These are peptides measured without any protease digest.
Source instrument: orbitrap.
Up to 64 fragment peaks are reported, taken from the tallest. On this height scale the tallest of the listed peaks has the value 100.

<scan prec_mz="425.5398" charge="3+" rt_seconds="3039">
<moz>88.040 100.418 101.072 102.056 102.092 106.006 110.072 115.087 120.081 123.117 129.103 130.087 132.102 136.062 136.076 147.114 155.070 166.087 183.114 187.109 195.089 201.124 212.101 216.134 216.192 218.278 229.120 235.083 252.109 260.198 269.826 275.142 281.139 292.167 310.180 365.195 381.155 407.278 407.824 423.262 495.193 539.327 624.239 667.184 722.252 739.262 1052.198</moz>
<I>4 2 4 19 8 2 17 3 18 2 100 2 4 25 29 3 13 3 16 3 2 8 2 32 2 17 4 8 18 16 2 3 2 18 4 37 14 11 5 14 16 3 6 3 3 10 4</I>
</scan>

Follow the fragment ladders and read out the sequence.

In neutral form, the 3+ precursor at m/z 425.5398 has a mass of 1273.598 Da.

The y-ion series, read from the C-terminus, with a start of 19.018 (water plus a proton):
y1 132.102: +113.084 = L/I
y2 260.198: +128.096 = K
y3 423.262: +163.064 = Y
Going from the last y ion to the whole peptide (MH+): 851.34 = a gap (residues unknown)

b series, read from the N-terminus, starting from a proton (1.007):
b2 252.109: +251.102 = a gap that may be H + N (this step gives no order)
b3 381.155: +129.046 = E
b4 495.193: +114.038 = N
b5 624.239: +129.046 = E
b6 739.262: +115.023 = D

The complement of y 423.262 lies 113.09 from b 739.262: L/I

Reading, N- to C-terminus: [251.102 Da]ENEDLYKL (unresolved stretches are given as masses). I and L are not distinguished.

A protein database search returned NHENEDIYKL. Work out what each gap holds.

251.102 Da is NH, whose residues add up to 251.102.
Total: 1273.594 Da calculated, 1273.598 Da from the precursor.

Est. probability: 99%
Fragment matches: 88.040 -> imm D, 102.056 -> imm E, 110.072 -> imm H, 132.102 -> y1, 136.076 -> imm Y, 235.083 -> b2-NH3, 252.109 -> b2, 260.198 -> y2, 381.155 -> b3, 423.262 -> y3, 495.193 -> b4, 624.239 -> b5, 739.262 -> b6